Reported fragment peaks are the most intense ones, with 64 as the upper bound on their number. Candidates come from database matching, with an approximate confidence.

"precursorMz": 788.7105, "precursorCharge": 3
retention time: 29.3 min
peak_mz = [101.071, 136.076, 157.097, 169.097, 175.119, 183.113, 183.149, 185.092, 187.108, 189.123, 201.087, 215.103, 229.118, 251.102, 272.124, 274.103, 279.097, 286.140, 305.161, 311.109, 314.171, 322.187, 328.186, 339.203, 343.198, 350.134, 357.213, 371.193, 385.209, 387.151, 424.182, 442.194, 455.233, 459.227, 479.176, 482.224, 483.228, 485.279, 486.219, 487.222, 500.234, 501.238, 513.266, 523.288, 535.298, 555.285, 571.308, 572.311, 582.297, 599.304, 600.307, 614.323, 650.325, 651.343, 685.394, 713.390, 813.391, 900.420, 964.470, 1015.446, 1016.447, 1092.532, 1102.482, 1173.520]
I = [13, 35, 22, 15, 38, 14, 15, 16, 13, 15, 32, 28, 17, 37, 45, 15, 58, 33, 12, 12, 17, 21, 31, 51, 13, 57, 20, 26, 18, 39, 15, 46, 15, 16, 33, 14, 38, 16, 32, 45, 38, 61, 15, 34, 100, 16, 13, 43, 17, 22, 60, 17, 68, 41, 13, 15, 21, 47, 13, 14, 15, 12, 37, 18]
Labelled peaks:
  175.119 y1
  322.187 y2
  535.298 y4
  650.325 y5
  813.391 y6
  900.420 y7
  1015.446 y8
  1102.482 y9
  1173.520 y10
  523.288 b6
  651.343 b7
  1092.532 b12
  305.161 y2-NH3
  101.071 a2
  272.124 internal GDV
  274.103 internal TGD
  286.140 internal DVA
  339.203 internal PLQ
  442.194 internal PATGD
  136.076 Imm-Y
  1016.447 y8 13C
Candidate: GAPSPLQPATGDVASDSYN(deam)NVFR 95%
Modified residues: deamidation on N19
Theoretical neutral mass: 2363.1030 Da

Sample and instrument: The sample comes from Homo sapiens. Recorded for this sample: method: PRM, Q Exactive, gel band 75-150 kDa; material: recombinant human full-length alpha-Klotho protein (control). Spectra were acquired by HCD fragmentation.